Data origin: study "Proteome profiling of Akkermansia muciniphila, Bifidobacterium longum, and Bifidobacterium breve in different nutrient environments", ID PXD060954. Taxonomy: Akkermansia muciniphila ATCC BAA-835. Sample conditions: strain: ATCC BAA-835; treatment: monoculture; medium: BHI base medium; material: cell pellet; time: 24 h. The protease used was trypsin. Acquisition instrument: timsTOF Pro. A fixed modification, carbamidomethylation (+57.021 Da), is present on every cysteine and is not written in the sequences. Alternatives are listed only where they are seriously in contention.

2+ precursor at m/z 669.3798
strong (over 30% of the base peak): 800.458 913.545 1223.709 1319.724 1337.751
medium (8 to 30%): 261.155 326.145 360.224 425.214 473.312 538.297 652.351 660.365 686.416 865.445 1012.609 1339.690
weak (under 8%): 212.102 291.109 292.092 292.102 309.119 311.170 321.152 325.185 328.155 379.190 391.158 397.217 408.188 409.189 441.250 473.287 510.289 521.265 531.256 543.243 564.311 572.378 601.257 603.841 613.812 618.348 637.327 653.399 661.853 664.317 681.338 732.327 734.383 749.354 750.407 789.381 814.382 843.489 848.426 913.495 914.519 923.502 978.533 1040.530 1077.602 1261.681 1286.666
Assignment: NPNVLNNVLVNK - 0.99
Calculated mass: 1336.7463 Da | Error: -0.9 ppm | Intensity explained: 71% | Bonds covered: 10 of 11 | Species: Akkermansia muciniphila | Residues the ladder does not order: N11-K12
Matched peaks:
m/z 1337.751: precursor
m/z 1223.709: y11
m/z 913.545: y8
m/z 800.458: y7
m/z 652.351: b6
m/z 660.365: precursor-H2O++
m/z 1012.609: y9
m/z 425.214: b4
m/z 360.224: y3
m/z 473.312: y4
m/z 538.297: b5
m/z 686.416: y6
m/z 261.155: y2
m/z 865.445: b8
m/z 326.145: b3
m/z 311.170: internal PNV
m/z 397.217: a4
m/z 848.426: b8-NH3
m/z 309.119: b3-NH3
m/z 978.533: b9
m/z 408.188: b4-NH3
m/z 572.378: y5
m/z 212.102: b2
m/z 603.841: y11-NH3++
m/z 521.265: b5-NH3
m/z 749.354: b7-NH3
m/z 1077.602: b10